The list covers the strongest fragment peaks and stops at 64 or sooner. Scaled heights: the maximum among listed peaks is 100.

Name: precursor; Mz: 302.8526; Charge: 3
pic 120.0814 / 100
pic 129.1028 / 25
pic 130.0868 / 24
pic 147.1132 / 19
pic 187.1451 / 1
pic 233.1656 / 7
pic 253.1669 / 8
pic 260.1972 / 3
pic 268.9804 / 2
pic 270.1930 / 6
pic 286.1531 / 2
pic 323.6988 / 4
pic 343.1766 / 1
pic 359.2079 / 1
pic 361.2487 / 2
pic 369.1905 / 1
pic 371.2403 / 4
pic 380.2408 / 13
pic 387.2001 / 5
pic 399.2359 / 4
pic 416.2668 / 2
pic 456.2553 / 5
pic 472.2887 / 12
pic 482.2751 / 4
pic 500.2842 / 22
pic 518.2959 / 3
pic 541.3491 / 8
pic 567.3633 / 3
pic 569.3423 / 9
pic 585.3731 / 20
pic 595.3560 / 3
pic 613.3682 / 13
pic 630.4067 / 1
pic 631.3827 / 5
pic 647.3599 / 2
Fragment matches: 120.0814 (Imm-F); 129.1028 (y1-H2O); 130.0868 (y1-NH3); 147.1132 (y1); 233.1656 (a2); 260.1972 (y2); 270.1930 (internal LR); 286.1531 (internal RE); 323.6988 (y5++); 361.2487 (y3); 369.1905 (internal RET-H2O); 380.2408 (y6++); 387.2001 (internal RET); 399.2359 (internal LRE); 500.2842 (internal LRET)
ID: FLRETLK - near certain, 99%
Chemical formula: C42H71N11O11
Theoretical neutral mass: 905.5335 Da
Mass error: +2.8 ppm
Explained intensity: 69%
Bond coverage: 5 of 6
Source protein: MAU2 chromatid cohesion factor homolog (MAU2, Q9Y6X3)
Location: 481-487
Residues whose order the peaks leave open: R3-E4

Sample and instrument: Material from Homo sapiens was analysed. Protease: trypsin. The fragmentation method was HCD.